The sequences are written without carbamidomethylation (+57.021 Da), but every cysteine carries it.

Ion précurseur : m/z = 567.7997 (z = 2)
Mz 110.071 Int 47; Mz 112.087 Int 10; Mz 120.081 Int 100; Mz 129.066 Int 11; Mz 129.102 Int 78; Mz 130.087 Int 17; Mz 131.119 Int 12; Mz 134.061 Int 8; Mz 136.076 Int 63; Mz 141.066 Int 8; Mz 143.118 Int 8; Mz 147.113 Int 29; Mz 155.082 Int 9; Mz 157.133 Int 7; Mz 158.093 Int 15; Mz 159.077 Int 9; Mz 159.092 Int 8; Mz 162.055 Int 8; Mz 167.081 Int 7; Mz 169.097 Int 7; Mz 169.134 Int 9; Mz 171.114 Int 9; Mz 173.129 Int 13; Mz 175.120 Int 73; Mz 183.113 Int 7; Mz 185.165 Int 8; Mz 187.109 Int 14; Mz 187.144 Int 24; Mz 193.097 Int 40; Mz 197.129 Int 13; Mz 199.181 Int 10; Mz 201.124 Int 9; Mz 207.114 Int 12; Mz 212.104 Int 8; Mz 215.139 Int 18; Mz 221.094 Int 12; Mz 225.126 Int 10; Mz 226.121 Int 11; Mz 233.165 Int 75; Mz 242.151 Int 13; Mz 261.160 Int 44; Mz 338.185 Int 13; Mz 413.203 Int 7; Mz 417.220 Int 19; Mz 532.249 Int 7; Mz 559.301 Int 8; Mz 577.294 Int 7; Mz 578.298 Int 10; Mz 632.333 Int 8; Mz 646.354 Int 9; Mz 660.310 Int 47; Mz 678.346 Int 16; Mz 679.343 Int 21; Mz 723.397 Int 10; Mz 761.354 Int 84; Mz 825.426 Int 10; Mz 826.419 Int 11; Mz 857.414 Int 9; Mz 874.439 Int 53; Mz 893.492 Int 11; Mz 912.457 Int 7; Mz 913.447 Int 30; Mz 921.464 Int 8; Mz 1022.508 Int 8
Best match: FLITGADQNR
Posterior probability: 99%
Elemental formula: C49H79N15O16 | Monoisotopic mass: 1133.5829 Da | Protein match: Enhancer of mRNA-decapping protein 4 (EDC4, Q6P2E9) | Residues: 369-378 | Taxon: Homo sapiens | Residues the ladder does not order: F1-L2, G5-A6, Q8-N9
Annotation: 175.120 is y1, 417.220 is y3, 532.249 is y4, 660.310 is y6, 761.354 is y7, 874.439 is y8, 261.160 is b2, 158.093 is y1-NH3, 857.414 is y8-NH3, 233.165 is a2, 129.066 is int GA, 141.066 is int TG-H2O, 159.077 is int TG, 187.144 is int IT-CO, 197.129 is int IT-H2O, 215.139 is int IT, 112.087 is immonium R-NH3, 120.081 is immonium F

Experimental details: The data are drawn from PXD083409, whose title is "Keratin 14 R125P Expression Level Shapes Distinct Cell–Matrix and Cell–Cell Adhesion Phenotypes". Sample from Homo sapiens. Recorded for this sample: material: integrin adhesion complexes from keratinocytes; time: 72 h culture; extract: DTBP-crosslinked integrin adhesion complex isolation, in-gel trypsin digestion. The sample was digested using trypsin. Which instrument? Q Exactive HF.